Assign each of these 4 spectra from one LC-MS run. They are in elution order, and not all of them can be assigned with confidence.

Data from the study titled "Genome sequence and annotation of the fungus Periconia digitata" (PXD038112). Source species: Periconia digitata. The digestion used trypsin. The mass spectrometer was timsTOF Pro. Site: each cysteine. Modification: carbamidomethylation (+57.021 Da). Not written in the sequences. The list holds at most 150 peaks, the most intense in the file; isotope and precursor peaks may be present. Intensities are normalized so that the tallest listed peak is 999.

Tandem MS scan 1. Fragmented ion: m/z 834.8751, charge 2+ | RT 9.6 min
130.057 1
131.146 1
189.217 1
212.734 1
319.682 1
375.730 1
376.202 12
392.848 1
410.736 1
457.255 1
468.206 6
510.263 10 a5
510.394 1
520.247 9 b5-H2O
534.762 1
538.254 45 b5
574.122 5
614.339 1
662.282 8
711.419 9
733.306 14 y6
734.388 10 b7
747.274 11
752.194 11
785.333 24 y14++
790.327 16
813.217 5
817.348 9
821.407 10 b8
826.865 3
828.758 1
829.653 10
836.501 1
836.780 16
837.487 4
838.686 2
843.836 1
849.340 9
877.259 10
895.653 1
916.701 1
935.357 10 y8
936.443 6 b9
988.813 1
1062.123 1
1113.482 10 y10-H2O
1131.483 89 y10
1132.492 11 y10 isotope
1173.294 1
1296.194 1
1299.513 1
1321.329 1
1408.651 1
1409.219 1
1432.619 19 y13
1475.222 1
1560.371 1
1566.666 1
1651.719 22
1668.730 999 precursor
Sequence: VHSDVPVSDNEDNNK
Confidence: very likely
Molecular formula: C67H105N21O29
Share of listed intensity explained: 86%
Bond coverage: 6 of 14
Protein: serine--tRNA ligase (PDIGIT_LOCUS6371, A0A9W4XIY0)
Precursor neutral mass: 1667.736 Da

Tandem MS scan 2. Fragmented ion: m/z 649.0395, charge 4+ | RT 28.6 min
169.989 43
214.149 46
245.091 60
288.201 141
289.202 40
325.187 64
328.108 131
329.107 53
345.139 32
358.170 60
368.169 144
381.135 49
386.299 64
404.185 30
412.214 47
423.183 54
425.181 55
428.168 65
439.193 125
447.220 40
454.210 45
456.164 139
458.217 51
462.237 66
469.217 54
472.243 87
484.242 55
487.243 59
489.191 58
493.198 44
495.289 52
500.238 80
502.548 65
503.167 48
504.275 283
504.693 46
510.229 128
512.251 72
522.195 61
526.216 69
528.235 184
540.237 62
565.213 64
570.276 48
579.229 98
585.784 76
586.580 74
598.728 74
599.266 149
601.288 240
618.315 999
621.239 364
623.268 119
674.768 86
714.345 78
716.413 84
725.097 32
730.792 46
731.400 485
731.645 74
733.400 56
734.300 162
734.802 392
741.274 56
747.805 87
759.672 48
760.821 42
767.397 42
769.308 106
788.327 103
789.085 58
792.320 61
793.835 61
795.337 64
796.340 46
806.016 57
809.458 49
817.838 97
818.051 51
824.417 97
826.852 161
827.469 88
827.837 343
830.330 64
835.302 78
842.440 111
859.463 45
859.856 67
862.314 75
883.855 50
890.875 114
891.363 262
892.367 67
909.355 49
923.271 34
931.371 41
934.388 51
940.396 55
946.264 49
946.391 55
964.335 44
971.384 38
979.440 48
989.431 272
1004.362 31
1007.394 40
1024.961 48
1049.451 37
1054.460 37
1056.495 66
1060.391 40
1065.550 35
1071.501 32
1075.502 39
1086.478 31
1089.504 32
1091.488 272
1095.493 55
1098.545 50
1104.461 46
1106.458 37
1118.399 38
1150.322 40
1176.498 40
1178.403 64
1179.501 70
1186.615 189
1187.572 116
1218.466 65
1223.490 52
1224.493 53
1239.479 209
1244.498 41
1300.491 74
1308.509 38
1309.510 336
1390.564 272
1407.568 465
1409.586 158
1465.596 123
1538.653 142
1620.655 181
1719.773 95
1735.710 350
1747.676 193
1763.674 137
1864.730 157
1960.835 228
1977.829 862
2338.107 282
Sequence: no peptide assigned
Precursor neutral mass: 2592.129 Da

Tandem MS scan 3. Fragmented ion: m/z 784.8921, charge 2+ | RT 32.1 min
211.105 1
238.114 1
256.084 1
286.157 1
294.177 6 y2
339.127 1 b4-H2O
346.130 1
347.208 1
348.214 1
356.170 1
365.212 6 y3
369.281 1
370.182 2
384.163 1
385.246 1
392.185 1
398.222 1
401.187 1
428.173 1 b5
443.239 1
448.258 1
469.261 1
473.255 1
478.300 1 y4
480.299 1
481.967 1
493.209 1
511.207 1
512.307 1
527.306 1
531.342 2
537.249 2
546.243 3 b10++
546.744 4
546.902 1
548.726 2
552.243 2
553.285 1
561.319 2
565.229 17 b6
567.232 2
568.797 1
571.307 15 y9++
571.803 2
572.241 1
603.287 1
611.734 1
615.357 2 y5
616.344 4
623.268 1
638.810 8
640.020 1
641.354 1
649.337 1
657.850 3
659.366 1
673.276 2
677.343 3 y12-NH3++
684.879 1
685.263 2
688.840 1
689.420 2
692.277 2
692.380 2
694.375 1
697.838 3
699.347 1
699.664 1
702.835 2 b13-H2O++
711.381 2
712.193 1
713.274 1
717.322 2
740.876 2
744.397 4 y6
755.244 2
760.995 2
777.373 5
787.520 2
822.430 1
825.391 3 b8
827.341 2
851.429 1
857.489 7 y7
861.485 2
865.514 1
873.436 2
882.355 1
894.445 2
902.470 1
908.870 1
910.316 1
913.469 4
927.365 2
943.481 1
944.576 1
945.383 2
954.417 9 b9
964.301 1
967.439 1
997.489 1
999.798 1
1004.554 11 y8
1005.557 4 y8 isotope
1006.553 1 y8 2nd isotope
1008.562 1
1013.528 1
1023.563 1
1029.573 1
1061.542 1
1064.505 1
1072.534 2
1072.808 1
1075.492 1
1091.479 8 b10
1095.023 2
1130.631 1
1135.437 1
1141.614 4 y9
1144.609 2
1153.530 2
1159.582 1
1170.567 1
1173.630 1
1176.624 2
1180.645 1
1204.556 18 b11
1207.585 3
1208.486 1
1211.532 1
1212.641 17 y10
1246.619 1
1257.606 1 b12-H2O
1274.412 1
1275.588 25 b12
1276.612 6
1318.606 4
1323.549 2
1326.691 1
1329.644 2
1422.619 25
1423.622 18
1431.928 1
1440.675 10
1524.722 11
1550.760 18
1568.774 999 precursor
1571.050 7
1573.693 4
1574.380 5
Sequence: TN[Ammonia-loss]GTAHFLEHLAFK
Confidence: long shot
Precursor neutral mass: 1567.770 Da

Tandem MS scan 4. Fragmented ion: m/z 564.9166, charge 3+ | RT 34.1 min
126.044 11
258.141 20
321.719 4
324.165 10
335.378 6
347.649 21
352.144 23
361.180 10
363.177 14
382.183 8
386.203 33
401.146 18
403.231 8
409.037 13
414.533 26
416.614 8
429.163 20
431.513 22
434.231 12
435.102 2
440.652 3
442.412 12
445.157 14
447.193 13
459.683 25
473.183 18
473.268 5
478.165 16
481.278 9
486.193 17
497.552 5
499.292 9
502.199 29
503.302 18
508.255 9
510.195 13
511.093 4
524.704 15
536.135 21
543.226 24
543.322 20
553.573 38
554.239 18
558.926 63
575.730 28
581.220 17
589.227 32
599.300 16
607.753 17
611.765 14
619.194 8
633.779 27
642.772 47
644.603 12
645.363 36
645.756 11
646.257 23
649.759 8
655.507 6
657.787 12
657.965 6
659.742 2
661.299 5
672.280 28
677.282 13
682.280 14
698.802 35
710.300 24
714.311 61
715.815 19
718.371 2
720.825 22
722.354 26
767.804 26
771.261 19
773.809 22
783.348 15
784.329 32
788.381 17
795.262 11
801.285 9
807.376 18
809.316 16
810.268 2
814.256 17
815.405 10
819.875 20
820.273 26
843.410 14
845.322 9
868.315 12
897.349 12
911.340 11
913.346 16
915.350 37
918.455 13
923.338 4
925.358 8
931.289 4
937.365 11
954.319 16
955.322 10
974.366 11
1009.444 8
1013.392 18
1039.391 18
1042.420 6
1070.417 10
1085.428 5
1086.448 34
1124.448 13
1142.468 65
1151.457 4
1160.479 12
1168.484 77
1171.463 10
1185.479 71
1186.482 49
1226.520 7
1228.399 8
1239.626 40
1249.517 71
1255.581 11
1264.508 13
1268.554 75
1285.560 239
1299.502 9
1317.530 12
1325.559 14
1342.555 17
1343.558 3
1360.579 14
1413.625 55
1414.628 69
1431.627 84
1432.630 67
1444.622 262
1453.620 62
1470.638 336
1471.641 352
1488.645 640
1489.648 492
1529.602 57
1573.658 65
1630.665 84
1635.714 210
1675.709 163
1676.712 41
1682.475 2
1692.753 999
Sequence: unknown
Precursor neutral mass: 1691.728 Da